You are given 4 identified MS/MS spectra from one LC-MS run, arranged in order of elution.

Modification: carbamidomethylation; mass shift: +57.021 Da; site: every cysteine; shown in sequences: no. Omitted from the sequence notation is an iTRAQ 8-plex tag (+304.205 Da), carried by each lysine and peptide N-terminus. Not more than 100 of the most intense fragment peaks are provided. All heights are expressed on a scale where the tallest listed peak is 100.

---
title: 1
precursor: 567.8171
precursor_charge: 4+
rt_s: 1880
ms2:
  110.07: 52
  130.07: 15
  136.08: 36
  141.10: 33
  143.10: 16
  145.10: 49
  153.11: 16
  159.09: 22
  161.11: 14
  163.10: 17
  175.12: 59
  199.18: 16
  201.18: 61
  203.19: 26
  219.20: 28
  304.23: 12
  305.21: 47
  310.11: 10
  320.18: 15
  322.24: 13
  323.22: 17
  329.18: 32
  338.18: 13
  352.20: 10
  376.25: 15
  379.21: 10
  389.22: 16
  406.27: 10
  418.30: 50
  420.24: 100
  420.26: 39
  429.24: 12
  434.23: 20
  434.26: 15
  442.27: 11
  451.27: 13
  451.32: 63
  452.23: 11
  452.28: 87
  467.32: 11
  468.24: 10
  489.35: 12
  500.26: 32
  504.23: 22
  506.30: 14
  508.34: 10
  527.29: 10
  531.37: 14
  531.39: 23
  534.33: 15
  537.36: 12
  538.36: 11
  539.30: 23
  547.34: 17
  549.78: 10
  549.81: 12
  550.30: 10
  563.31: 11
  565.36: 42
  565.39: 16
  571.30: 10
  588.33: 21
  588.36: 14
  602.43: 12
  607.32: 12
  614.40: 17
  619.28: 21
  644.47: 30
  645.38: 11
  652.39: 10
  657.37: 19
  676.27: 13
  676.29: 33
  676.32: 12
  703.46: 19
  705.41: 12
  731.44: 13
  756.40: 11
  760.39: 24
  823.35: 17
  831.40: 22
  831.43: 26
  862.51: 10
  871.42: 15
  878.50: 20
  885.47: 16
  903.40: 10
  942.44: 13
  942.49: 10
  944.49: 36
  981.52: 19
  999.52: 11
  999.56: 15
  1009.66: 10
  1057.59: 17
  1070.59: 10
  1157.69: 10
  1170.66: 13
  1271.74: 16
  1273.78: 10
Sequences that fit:
* HTNVENVLILAGDHLYR - firm, 99%
Calculated monoisotopic mass: 2267.2329 Da
Explained peaks: 110.07 (Imm-H), 136.08 (Imm-Y), 175.12 (y(1)+), 305.21 (intact tag), 310.11 (internal GDH), 320.18 (b(3)-H2O++), 329.18 (b(3)++), 338.18 (y(2)+), 434.23 (y(3)-NH3+), 442.27 (b(1)+), 451.27 (y(3)+), 500.26 (b(6)++), 563.31 (precursor-H2O++++), 571.30 (y(4)-NH3+), 588.33 (y(4)+), 657.37 (b(3)+), 831.40 (y(7)+), 885.47 (b(5)+), 944.49 (y(8)+), 981.52 (b(6)-H2O+), 999.52 (b(6)+), 1057.59 (y(9)+), 1170.66 (y(10)+)

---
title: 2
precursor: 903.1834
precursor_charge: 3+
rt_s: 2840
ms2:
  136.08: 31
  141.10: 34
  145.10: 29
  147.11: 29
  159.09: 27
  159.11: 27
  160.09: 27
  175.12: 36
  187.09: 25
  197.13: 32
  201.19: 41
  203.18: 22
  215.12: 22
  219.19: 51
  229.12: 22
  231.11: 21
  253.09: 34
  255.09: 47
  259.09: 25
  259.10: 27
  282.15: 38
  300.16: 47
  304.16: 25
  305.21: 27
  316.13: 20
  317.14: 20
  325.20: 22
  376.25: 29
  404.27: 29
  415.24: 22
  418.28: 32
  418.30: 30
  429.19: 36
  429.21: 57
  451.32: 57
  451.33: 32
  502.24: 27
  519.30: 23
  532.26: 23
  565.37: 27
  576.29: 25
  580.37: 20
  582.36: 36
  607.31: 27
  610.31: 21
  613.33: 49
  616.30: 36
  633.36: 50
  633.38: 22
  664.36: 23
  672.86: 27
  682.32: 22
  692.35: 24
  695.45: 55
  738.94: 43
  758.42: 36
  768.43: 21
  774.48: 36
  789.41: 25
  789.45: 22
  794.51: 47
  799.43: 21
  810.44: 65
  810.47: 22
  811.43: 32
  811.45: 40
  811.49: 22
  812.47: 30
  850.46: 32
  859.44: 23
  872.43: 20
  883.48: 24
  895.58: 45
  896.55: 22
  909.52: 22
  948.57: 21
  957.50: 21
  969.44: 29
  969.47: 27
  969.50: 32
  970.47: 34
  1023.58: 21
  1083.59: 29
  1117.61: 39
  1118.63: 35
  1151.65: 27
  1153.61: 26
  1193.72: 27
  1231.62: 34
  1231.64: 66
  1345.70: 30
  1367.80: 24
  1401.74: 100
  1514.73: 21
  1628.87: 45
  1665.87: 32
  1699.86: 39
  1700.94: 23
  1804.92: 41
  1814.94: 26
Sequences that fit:
* RGDPVTADDLGLGGALTVLMK - firm, 99%
Calculated monoisotopic mass: 2706.5200 Da
Explained peaks: 415.24 (b(5)++), 451.32 (y(1)+), 582.36 (y(2)+), 607.31 (b(9)-H2O++), 633.36 (b(3)+), 672.86 (b(10)++), 692.35 (b(11)-H2O++), 695.45 (y(3)+), 794.51 (y(4)+), 811.49 (b(5)-H2O+), 812.47 (b(5)-NH3+), 850.46 (b(15)++), 957.50 (b(17)++), 1193.72 (y(9)+), 1231.62 (b(9)+), 1401.74 (b(11)+), 1628.87 (b(14)+), 1699.86 (b(15)+)

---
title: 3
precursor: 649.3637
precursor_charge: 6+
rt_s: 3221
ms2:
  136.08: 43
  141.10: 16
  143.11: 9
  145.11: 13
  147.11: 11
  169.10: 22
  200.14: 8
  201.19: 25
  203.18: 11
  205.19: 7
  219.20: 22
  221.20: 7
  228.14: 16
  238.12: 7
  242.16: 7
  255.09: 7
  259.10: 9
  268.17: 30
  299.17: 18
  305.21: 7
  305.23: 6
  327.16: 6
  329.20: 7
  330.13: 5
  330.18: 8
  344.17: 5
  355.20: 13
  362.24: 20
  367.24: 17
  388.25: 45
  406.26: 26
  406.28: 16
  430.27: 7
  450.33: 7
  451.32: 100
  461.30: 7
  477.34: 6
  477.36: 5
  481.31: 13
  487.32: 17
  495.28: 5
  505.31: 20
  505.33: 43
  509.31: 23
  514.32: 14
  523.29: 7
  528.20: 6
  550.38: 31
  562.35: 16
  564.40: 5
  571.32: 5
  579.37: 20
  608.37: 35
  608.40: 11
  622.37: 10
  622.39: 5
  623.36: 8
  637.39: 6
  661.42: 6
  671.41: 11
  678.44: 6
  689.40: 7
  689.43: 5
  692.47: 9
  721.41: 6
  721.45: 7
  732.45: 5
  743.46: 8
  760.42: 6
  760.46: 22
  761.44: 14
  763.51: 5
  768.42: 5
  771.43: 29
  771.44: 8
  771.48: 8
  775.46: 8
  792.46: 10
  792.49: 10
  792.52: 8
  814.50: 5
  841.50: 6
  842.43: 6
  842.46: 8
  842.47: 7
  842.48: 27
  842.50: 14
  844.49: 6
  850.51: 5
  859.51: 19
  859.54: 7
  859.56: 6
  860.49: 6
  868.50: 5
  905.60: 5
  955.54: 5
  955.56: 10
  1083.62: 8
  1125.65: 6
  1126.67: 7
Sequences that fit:
* TVPSAVPAVVFLSGGQSEEEATLNLNAINQVK - good, 90%
Calculated monoisotopic mass: 3890.1251 Da
Explained peaks: 305.21 (intact tag), 406.26 (b(1)+), 451.32 (y(1)+), 477.34 (a(2)+), 487.32 (b(2)-H2O+), 505.33 (b(2)+), 523.29 (internal PSAVPA), 550.38 (y(2)+), 661.42 (y(3)-NH3+), 671.41 (b(4)-H2O+), 678.44 (y(3)+), 689.40 (b(4)+), 732.45 (a(5)+), 760.46 (b(5)+), 775.46 (y(4)-NH3+), 792.49 (y(4)+), 841.50 (b(6)-H2O+), 859.51 (b(6)+), 1126.67 (b(9)+)

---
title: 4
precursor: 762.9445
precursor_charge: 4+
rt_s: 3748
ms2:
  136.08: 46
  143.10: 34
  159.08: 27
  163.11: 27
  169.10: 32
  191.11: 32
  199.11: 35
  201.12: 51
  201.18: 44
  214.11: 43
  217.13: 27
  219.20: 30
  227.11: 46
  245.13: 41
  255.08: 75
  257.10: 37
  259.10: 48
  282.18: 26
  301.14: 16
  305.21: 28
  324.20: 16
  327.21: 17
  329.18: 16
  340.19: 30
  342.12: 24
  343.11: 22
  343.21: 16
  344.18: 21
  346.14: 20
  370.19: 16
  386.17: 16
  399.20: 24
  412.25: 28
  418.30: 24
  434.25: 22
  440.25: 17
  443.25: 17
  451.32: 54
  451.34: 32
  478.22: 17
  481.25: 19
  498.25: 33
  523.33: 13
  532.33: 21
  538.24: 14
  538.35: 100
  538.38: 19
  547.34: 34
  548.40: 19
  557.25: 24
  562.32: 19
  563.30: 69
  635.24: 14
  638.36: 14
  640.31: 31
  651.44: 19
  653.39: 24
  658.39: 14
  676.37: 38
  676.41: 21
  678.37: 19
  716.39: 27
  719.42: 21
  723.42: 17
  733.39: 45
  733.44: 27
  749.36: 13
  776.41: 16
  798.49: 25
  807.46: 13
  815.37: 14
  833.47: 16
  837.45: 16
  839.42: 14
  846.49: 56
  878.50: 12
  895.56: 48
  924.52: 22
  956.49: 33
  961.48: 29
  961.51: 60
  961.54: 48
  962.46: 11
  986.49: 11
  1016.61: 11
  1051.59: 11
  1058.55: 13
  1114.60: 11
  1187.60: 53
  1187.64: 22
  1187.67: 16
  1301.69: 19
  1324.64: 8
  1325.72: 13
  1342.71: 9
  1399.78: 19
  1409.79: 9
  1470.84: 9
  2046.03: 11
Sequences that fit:
* EEIGLDPELVNVVTVLEPFLSK - firm, 99%
Calculated monoisotopic mass: 3047.7256 Da
Explained peaks: 305.21 (intact tag), 412.25 (internal VNVV), 443.25 (internal TVLE), 451.32 (y(1)+), 538.35 (y(2)+), 563.30 (b(2)+), 651.44 (y(3)+), 676.37 (b(3)+), 733.39 (b(4)+), 798.49 (y(4)+), 846.49 (b(5)+), 895.56 (y(5)+), 961.51 (b(6)+), 1058.55 (b(7)+), 1187.60 (b(8)+), 1399.78 (b(10)+)

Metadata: organism=Arachis hypogaea. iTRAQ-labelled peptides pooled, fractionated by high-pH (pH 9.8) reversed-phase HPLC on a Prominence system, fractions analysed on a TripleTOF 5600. Experimental condition: run type: fraction series; material: shell; extract: high-pH reversed-phase peptide fraction; itraq channels: mixed treatment conditions. The peptides come from proteins digested with trypsin. MS used: TripleTOF 5600.